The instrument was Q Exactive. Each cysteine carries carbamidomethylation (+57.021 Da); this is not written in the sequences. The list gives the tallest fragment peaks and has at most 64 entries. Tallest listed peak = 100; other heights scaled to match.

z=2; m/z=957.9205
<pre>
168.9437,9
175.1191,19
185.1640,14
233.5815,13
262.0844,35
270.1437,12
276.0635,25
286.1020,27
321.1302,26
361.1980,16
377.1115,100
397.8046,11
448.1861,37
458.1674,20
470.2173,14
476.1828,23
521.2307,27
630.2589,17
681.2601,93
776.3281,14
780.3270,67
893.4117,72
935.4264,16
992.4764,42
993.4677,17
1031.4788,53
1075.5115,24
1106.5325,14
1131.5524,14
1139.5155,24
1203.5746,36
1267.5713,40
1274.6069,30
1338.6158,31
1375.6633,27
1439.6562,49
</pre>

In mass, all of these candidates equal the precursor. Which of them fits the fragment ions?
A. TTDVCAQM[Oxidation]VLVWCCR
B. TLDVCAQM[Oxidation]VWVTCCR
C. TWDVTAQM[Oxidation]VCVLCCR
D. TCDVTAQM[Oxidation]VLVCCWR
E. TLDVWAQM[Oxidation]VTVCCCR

Option D.

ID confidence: almost certain, 99%
Peak identities:
377.11: b3
681.26: y4
893.41: y6
780.33: y5
1439.66: y11
992.48: y7
1267.57: y9
448.19: a4
1203.57: y9-CH4SO
262.08: b2
1338.62: y10
1274.61: y10-CH4SO
1375.66: y11-CH4SO
521.23: y3
276.06: int. CD
1075.51: y8-CH4SO
1139.52: y8
476.18: b4
458.17: b4-H2O
175.12: y1
630.26: b6-H2O
993.47: y7 13C
361.20: y2
776.33: b7